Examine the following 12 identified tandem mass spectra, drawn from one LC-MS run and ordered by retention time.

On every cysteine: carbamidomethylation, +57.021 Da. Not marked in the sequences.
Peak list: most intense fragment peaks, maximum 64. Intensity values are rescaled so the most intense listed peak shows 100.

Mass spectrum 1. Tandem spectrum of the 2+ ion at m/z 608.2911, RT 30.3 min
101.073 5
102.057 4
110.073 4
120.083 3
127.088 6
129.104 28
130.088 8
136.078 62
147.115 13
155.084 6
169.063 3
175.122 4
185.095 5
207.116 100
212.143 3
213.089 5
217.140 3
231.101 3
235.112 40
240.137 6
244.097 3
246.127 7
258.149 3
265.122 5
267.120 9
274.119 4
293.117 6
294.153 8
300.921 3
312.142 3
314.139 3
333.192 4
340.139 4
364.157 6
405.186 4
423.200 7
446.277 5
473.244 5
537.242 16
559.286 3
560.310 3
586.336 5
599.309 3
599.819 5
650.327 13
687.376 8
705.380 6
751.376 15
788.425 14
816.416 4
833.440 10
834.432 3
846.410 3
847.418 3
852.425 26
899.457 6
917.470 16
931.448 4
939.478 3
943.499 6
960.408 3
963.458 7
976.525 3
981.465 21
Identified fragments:
102.057,imm(E)
129.104,y1-H2O+
130.088,y1-NH3+
136.078,imm(Y)
147.115,y1+
207.116,a2+
213.089,int(ET-H2O)
231.101,int(ET)
235.112,b2+
244.097,int(NE)
265.122,int(YE-CO)
293.117,int(YE)
294.153,y2+
364.157,b3+
405.186,y3-H2O+
423.200,y3+
473.244,y4-CH4SO+
537.242,y4+
650.327,y5+
687.376,y6-CH4SO+
751.376,y6+
788.425,y7-CH4SO+
852.425,y7+
917.470,y8-CH4SO+
963.458,y8-H2O+
981.465,y8+
Candidate sequences:
1) AYETTLNEM(+15.99)K [firm, 99%]
Formula: C51H82N12O20S; Calculated monoisotopic mass: 1214.5489 Da; Bonds covered: 8 of 9; Observed mass: 1214.568 Da

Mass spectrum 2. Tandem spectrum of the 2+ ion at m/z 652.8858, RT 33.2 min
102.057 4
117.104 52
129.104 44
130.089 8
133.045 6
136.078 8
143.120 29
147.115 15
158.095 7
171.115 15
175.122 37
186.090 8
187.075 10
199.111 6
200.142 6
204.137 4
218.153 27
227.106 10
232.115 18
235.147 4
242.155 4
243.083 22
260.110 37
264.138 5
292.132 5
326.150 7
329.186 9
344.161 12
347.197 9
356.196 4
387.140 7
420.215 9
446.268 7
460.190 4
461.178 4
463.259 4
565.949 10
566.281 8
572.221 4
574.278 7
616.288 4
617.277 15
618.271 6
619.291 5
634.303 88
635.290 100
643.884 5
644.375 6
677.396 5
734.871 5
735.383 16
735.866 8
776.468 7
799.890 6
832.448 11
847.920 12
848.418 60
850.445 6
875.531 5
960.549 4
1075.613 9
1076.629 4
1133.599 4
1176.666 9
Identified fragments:
102.057,imm(E)
129.104,y1-H2O+
130.089,y1-NH3+
147.115,y1+
200.142,y2-H2O+
218.153,y2+
463.259,y5+
643.884,parent-H2O++
644.375,parent-NH3++
677.396,y7+
776.468,y8+
875.531,y9+
1075.613,y11+
1176.666,y12+
Candidate sequences:
1) KTAEVVTIASSAK [good, 90%]
Formula: C56H101N15O20; Calculated monoisotopic mass: 1303.7347 Da; Bonds covered: 8 of 12; Observed mass: 1303.757 Da
Apparently also in the isolation window: VCPECGQYKGETVVEAK/3 at m/z 651.98, with b2+ 260.110, y3+ 347.197, y4+ 446.268, y8+ 832.448, y9+ 960.549

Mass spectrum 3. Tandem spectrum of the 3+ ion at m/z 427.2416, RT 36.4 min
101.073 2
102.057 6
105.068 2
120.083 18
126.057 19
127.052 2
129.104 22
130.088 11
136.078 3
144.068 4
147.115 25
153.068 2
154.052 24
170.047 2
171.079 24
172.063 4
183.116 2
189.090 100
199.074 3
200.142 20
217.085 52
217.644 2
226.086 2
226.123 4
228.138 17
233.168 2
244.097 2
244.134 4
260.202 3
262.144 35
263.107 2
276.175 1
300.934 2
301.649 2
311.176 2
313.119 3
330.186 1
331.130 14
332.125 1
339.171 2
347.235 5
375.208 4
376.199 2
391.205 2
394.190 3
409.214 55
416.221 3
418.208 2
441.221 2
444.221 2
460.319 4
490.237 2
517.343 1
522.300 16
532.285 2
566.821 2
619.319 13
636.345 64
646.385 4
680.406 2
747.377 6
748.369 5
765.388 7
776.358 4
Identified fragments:
101.073,imm(Q)
102.057,imm(E)
120.083,imm(F)
129.104,y1-H2O+
130.088,y1-NH3+
147.115,y1+
260.202,y2+
276.175,b2+
347.235,y3+
460.319,y4+
566.821,y10++
646.385,y6+
Candidate sequences:
1) FKTEQGELSLK [good, 90%]
Formula: C57H94N14O19; Calculated monoisotopic mass: 1278.6820 Da; Bonds covered: 7 of 10; Observed mass: 1278.703 Da
Apparently also in the isolation window: SENIFDK/2 at m/z 426.72, with b2+ 217.085, y2+ 262.144, b3+ 331.130, y3+ 409.214, y4+ 522.300, y5+ 636.345, y6+ 765.388

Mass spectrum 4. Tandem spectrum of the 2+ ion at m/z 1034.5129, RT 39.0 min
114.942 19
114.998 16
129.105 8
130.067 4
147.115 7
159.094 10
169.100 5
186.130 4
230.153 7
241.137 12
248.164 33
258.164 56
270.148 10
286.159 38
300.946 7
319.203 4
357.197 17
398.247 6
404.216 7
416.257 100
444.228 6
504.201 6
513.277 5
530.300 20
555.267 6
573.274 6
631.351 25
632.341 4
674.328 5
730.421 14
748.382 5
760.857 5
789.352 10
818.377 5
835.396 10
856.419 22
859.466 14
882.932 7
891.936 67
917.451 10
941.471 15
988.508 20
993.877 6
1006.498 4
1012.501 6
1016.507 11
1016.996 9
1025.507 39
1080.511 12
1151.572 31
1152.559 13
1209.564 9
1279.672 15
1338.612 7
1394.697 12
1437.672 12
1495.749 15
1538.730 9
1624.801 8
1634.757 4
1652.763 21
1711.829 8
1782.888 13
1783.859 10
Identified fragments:
129.105,y1-H2O+
147.115,y1+
159.094,imm(W)
169.100,int(PA)
230.153,y2-H2O+
248.164,y2+
258.164,a2+
270.148,int(PAT)
286.159,b2+
319.203,y3+
357.197,b3+
398.247,y4-H2O+
416.257,y4+
444.228,b4+
513.277,y5-NH3+
530.300,y5+
555.267,b5-H2O+
573.274,b5+
631.351,y6+
674.328,b6+
730.421,y7+
748.382,y13++
760.857,b13-H2O++
789.352,b7+
818.377,b14-NH3++
856.419,y15++
859.466,y8+
882.932,y16-H2O++
891.936,y16++
917.451,b8+
941.471,y17++
988.508,y9+
1025.507,parent-H2O++
1080.511,b9+
1151.572,y10+
1209.564,b10+
1279.672,y11+
1338.612,b11+
1394.697,y12+
1437.672,b12+
1495.749,y13+
1538.730,b13+
1624.801,y14+
1634.757,b14-H2O+
1652.763,b14+
1711.829,y15+
Candidate sequences:
1) WVASETDKYEEVTNPATK [firm, 99%]
Formula: C91H138N22O33; Calculated monoisotopic mass: 2066.9797 Da; Bonds covered: 17 of 17; Observed mass: 2067.011 Da

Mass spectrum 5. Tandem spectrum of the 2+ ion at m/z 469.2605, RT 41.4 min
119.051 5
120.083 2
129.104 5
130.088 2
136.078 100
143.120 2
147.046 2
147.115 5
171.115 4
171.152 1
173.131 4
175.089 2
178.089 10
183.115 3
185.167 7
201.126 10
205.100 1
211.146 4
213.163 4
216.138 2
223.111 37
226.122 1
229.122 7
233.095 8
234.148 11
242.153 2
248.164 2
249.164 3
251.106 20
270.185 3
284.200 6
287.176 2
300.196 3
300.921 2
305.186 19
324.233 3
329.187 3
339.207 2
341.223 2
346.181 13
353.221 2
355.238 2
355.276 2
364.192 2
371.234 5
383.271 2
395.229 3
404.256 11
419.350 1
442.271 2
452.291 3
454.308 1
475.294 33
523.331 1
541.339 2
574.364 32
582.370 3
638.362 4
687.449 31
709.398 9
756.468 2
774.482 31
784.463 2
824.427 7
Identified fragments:
120.083,imm(F)
129.104,y1-H2O+
130.088,y1-NH3+
147.115,y1+
201.126,a2+
229.122,b2+
248.164,y2+
638.362,y6+
709.398,y7+
824.427,y8+
Candidate sequences:
1) LDAGSVFTK [good, 90%]
Formula: C42H68N10O14; Calculated monoisotopic mass: 936.4916 Da; Bonds covered: 5 of 8; Observed mass: 936.506 Da
Apparently also in the isolation window: YSLVAVASK/2 at m/z 469.28, with y2+ 234.148, b2+ 251.106, y3+ 305.186, b3+ 364.192, y4+ 404.256, y5+ 475.294, y6+ 574.364, y7+ 687.449, y8+ 774.482

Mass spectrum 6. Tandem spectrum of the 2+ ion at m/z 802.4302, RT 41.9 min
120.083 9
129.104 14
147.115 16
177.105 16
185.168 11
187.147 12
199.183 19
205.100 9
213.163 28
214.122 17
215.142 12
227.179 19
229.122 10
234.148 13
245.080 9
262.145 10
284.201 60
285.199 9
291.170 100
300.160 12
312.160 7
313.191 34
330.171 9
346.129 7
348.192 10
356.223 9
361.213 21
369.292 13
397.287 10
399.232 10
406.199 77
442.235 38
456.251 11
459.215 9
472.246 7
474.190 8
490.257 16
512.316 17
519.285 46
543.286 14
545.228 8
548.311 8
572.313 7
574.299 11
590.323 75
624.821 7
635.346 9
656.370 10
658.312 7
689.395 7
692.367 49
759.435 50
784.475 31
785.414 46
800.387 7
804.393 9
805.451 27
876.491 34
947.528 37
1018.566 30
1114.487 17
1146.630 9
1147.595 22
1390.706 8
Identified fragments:
120.083,imm(F)
129.104,y1-H2O+
147.115,y1+
199.183,a2+
227.179,b2+
356.223,b3+
574.299,y10++
624.821,y11++
804.393,y7+
1147.595,y10+
Candidate sequences:
1) ILETPFVGEDKNNK [good, 90%]
Formula: C71H114N18O24; Calculated monoisotopic mass: 1602.8253 Da; Bonds covered: 5 of 13; Observed mass: 1602.846 Da
Apparently also in the isolation window: ITDEQAAALGSSLNSK/2 at m/z 802.92, with b2+ 215.142, y2+ 234.148, b3+ 330.171, y3+ 348.192, b4+ 459.215, y5+ 548.311, y6+ 635.346, b6+ 658.312, y7+ 692.367, b8+ 800.387, y8+ 805.451, y9+ 876.491, y10+ 947.528, y11+ 1018.566, y12+ 1146.630, y14+ 1390.706

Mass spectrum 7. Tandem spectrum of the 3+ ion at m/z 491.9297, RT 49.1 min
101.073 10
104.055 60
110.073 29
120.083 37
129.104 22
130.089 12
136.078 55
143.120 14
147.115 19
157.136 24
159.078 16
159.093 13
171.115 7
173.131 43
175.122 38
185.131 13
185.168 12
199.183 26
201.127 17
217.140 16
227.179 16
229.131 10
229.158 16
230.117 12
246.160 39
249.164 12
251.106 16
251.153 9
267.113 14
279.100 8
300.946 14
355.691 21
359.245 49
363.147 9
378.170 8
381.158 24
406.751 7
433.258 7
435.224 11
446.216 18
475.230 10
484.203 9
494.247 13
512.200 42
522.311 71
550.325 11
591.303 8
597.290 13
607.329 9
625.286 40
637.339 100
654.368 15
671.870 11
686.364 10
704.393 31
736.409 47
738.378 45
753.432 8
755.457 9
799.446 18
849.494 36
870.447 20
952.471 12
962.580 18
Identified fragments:
104.055,imm(M)
110.073,imm(H)
136.078,imm(Y)
157.136,int(IA-CO)
175.122,y1+
185.131,int(IA)
199.183,int(IL-CO)
227.179,int(IL)
229.131,y2-NH3+
246.160,y2+
251.106,int(DY-CO)
251.153,int(HI)
267.113,int(EH)
279.100,int(DY)
359.245,y3+
363.147,int(NEH-H2O)
378.170,int(VDY)
381.158,int(NEH)
484.203,a4+
512.200,b4+
522.311,y4+
550.325,y9++
597.290,a5+
625.286,b5+
637.339,y5+
671.870,y11++
736.409,y6+
738.378,b6+
849.494,y7+
952.471,b8+
962.580,y8+
Candidate sequences:
1) MNEHILVDYIAR [firm, 99%]
Formula: C65H104N18O19S; Calculated monoisotopic mass: 1472.7446 Da; Bonds covered: 10 of 11; Observed mass: 1472.767 Da

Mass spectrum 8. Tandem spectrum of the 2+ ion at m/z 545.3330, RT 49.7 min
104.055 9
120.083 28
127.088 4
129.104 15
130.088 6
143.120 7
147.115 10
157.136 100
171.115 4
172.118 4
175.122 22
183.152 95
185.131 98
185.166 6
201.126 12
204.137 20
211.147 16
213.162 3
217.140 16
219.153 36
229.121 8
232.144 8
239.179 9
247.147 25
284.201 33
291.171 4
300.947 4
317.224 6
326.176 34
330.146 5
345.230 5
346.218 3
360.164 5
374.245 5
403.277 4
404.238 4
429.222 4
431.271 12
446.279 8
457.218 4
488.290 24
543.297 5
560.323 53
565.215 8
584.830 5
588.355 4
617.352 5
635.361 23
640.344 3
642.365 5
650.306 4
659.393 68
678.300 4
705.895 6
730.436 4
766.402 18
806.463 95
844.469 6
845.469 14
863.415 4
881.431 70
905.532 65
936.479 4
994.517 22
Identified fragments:
120.083,imm(F)
143.120,int(IG-CO)
157.136,a2+
171.115,int(IG)
175.122,y1+
185.131,b2+
185.166,int(IV-CO)
213.162,int(IV)
219.153,int(VF-CO)
232.144,y2+
247.147,int(VF)
284.201,b3+
345.230,y3+
346.218,int(VFV)
403.277,a4+
431.271,b4+
446.279,y4+
543.297,y5-NH3+
560.323,y5+
642.365,y6-NH3+
659.393,y6+
806.463,y7+
905.532,y8+
Candidate sequences:
1) AIVFVNTIGR [firm, 99%]
Formula: C50H84N14O13; Calculated monoisotopic mass: 1088.6342 Da; Bonds covered: 8 of 9; Observed mass: 1088.651 Da

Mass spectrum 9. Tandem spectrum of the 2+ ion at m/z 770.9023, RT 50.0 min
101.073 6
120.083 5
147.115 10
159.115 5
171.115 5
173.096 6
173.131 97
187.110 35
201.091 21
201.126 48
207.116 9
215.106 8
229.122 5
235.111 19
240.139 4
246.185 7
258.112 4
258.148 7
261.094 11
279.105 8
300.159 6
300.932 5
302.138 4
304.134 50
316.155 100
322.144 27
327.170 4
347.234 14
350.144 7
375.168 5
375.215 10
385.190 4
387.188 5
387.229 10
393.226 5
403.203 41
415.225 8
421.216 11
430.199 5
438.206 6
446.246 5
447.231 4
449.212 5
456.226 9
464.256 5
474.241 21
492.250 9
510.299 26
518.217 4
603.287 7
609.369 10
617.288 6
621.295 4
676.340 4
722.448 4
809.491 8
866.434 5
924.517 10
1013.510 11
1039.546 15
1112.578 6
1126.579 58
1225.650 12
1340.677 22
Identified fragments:
147.115,y1+
159.115,int(VS-CO)
173.131,a2+
187.110,int(VS)
201.126,b2+
215.106,int(DV)
229.122,int(LD)
246.185,y2+
302.138,int(DVS)
316.155,b3+
347.234,y3+
387.229,a4+
415.225,b4+
510.299,y4+
609.369,y5+
617.288,b6+
722.448,y6+
809.491,y7+
924.517,y8+
1039.546,y9+
1126.579,y10+
1225.650,y11+
1340.677,y12+
Candidate sequences:
1) SLDVSDDSLVYTVK [firm, 99%]
Formula: C67H109N15O26; Calculated monoisotopic mass: 1539.7668 Da; Bonds covered: 12 of 13; Observed mass: 1539.790 Da
Apparently also in the isolation window: TAQEVFDEAIQYK/2 at m/z 771.39, with b2+ 173.096, b4+ 430.199, b6+ 676.340, y7+ 866.434, y8+ 1013.510, y9+ 1112.578

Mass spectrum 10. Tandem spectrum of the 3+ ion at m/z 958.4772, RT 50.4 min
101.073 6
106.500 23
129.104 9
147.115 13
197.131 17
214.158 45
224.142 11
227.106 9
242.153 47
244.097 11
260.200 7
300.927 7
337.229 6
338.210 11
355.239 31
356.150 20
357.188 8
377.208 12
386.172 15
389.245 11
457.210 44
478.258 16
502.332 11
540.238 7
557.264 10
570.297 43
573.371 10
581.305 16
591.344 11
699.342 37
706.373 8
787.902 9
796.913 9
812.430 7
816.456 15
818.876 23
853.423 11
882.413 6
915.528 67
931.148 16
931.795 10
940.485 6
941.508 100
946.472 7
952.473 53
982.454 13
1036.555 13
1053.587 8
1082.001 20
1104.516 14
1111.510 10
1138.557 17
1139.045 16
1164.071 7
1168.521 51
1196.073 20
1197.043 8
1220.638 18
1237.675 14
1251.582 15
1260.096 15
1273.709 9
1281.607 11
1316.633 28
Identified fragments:
101.073,a1+
129.104,y1-H2O+
147.115,y1+
214.158,a2+
224.142,b2-H2O+
227.106,int(EP)
242.153,b2+
244.097,int(QD)
337.229,b3-H2O+
338.210,b3-NH3+
355.239,b3+
356.150,int(PEE)
377.208,y3+
478.258,y4+
540.238,int(PSPEE)
581.305,b5-NH3+
591.344,y5+
706.373,y6+
787.902,b14-H2O++
796.913,b14++
818.876,y14++
952.473,parent-H2O+++
982.454,y8+
1036.555,b9-NH3+
1053.587,b9+
1082.001,y19++
1104.516,y10-CH4SO+
1138.557,y20++
1164.071,y21-CH4SO++
1168.521,y10+
1196.073,y21++
1220.638,b11-NH3+
1237.675,b11+
1251.582,y22-NH3++
1260.096,y22++
1281.607,y11+
1316.633,y23++
Candidate sequences:
1) QLLQDLGREPSPEEIGEEM(+15.99)DLTTEK [firm, 99%]
Formula: C120H197N31O48S; Calculated monoisotopic mass: 2872.3648 Da; Bonds covered: 15 of 24; Observed mass: 2872.410 Da

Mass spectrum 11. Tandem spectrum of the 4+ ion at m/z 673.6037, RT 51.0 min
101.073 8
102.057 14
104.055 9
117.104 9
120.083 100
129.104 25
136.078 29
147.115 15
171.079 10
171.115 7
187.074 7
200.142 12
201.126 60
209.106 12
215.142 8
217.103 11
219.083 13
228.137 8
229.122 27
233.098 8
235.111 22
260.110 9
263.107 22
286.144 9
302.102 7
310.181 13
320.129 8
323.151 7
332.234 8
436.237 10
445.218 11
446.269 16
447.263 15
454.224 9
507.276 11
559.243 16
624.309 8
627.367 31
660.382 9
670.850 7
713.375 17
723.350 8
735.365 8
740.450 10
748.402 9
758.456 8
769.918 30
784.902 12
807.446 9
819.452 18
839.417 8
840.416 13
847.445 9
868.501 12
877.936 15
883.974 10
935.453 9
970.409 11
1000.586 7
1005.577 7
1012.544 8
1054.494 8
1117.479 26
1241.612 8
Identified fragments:
101.073,imm(Q)
102.057,imm(E)
136.078,imm(Y)
209.106,b2+
323.151,b3+
436.237,b4+
454.224,b9-H2O++
507.276,b5+
627.367,y5+
713.375,y11++
723.350,b7+
740.450,y6+
769.918,y12++
819.452,y13++
883.974,y14++
1005.577,y8+
1054.494,b10+
Candidate sequences:
1) AHNIATDTTEVLEQYHQLPIQNR [firm, 99%]
Formula: C116H183N35O39; Calculated monoisotopic mass: 2690.3412 Da; Bonds covered: 12 of 22; Observed mass: 2690.386 Da

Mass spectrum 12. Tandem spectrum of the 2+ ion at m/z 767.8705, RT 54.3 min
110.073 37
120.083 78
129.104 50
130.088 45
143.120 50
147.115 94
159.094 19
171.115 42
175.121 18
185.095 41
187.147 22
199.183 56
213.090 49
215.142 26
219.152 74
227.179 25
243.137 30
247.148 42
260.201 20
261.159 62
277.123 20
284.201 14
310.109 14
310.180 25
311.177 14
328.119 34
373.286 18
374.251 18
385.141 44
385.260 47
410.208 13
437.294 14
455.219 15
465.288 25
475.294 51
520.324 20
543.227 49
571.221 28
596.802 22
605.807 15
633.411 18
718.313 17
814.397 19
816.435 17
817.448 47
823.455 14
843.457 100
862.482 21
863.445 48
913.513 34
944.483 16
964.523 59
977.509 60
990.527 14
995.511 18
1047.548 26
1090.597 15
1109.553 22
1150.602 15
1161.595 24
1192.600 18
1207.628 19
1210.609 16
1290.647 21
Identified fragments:
120.083,imm(F)
129.104,y1-H2O+
130.088,y1-NH3+
147.115,y1+
159.094,imm(W)
185.095,a2+
213.090,b2+
261.159,y2+
310.109,b3-H2O+
328.119,b3+
385.141,b4+
475.294,y4+
543.227,a5+
571.221,b5+
817.448,y7+
964.523,y8+
1150.602,y9+
1207.628,y10+
Candidate sequences:
1) DPDGWFDQVTINK [firm, 99%]
Formula: C69H99N17O23; Calculated monoisotopic mass: 1533.7100 Da; Bonds covered: 8 of 12; Observed mass: 1533.726 Da
Apparently also in the isolation window: IITHPNFNGNTLDNDIM(+15.99)LIK/3 at m/z 767.07, with b2+ 227.179, y2+ 260.201, y3+ 373.286, b4+ 465.288, y4+ 520.324, y5+ 633.411, b7+ 823.455, y7+ 862.482, y8+ 977.509, y9+ 1090.597

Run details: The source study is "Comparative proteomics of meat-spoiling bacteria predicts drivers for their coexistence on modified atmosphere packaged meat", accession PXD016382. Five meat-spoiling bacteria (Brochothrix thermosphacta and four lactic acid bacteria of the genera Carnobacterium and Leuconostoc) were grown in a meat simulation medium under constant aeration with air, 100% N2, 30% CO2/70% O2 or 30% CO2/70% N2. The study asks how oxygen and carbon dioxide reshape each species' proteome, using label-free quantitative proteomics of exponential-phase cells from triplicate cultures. Protein cleavage by trypsin. Instrument used: Q Exactive HF-X. Fragmentation used: HCD.